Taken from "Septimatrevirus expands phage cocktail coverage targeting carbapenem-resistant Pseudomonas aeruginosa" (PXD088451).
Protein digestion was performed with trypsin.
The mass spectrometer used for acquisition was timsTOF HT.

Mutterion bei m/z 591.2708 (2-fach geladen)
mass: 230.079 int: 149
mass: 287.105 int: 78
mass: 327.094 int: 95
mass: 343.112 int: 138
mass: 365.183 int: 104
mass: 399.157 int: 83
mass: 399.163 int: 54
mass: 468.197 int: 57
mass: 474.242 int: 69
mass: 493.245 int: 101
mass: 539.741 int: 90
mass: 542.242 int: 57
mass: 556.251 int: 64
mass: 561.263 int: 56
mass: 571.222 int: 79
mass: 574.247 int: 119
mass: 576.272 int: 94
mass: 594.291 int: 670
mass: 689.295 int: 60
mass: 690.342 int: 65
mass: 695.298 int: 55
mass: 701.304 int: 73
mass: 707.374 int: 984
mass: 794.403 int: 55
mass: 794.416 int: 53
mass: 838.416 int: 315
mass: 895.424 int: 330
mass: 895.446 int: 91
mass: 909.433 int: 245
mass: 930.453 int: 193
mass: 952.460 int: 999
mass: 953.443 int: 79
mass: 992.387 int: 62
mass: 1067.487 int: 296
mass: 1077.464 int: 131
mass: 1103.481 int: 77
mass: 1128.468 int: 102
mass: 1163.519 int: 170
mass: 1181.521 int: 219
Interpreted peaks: y3 +MSK (365.18) | y4 +Q (493.25) | y5 +T (594.29) | y6 +L (707.37) | y7 +M (838.42) | y8 +G (895.45) | y9 +G (952.46) | y10 +D (1067.49) | b2 +ND (230.08) | b7 (689.30) | y5-H2O (576.27) | y6-NH3 (690.34) | b4-NH3 (327.09) | b6-NH3 (571.22) | internal MLTQ (474.24)
Peptide: NDGGMLTQMSK (secure)
Theoretical neutral mass: 1180.5216 Da; Backbone bonds with an ion: 8 of 10; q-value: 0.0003